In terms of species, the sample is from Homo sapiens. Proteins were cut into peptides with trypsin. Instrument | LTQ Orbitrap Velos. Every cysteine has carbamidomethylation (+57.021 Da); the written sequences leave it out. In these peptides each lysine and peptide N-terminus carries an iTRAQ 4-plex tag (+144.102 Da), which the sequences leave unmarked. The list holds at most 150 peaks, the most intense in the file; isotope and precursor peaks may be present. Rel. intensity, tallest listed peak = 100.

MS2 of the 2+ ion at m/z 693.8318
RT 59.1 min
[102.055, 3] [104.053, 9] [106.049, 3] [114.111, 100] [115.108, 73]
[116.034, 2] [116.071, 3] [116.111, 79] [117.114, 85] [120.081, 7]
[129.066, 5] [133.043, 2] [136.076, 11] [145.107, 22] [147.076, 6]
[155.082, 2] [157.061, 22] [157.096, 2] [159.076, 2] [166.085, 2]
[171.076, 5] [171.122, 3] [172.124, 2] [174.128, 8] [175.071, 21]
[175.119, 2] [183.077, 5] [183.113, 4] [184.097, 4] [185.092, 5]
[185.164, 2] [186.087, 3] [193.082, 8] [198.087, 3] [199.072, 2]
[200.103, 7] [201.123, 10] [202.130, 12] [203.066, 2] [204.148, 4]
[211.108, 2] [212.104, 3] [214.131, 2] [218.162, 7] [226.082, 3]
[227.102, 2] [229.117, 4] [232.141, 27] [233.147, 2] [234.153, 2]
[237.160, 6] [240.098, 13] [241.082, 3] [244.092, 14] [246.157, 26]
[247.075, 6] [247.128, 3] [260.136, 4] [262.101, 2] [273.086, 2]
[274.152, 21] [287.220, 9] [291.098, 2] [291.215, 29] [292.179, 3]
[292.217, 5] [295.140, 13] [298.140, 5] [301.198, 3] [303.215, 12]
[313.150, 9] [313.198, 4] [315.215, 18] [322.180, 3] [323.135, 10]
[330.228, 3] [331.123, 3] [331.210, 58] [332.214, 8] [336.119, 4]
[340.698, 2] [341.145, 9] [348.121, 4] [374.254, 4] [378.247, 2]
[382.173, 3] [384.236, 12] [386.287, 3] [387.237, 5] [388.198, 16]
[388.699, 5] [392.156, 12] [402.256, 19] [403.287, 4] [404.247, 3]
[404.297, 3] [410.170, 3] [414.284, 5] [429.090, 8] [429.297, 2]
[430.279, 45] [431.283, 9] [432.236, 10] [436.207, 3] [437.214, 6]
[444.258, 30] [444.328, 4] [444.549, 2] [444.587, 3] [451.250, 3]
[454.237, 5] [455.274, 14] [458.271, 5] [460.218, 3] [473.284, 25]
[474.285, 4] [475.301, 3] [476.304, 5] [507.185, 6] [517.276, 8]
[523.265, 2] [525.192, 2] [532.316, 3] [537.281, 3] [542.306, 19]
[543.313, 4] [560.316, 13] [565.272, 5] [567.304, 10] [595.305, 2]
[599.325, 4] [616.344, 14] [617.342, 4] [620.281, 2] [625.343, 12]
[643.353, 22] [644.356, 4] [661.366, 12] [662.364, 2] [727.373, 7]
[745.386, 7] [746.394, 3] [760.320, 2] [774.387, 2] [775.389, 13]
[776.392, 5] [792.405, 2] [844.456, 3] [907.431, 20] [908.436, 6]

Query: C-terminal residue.
Serine (S).

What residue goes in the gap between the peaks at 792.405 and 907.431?
A gap of 115.026 fits aspartate (D), residue mass 115.027.

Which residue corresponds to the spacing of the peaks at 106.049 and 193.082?
The match is serine (S): gap 87.033, residue mass 87.032.

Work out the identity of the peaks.
imm M (104.053), y_1 (106.049), tag reporter (114.111), tag reporter (115.108), tag reporter (116.111), tag reporter (117.114), y_2-H2O (175.071), y_2 (193.082), b_1 (202.130), y_3-H2O (262.101), a_2 (287.220), b_2 (315.215), int TMD (348.121), a_3 (374.254), b_3-H2O (384.236), b_4-H2O (455.274), b_4 (473.284), b_4+i (474.285), b_5-H2O (542.306), b_5-H2O+i (543.313), b_5 (560.316), b_6-H2O (643.353), b_6-H2O+i (644.356), b_6 (661.366), b_6+i (662.364), b_7-H2O (774.387), b_7 (792.405), b_8 (907.431), b_8+i (908.436)

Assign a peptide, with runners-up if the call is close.
GLSASTMDLSSSS
P(correct): 99%
Also possible: n/a

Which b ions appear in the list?
b1, b2, b4, b5, b6, b7 and b8.

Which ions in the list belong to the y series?
y1 and y2.

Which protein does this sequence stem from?
Kinesin light chain 4 (KLC4, Q9NSK0), residues 607 to 619.

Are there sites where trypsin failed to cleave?
Missed sites: 0.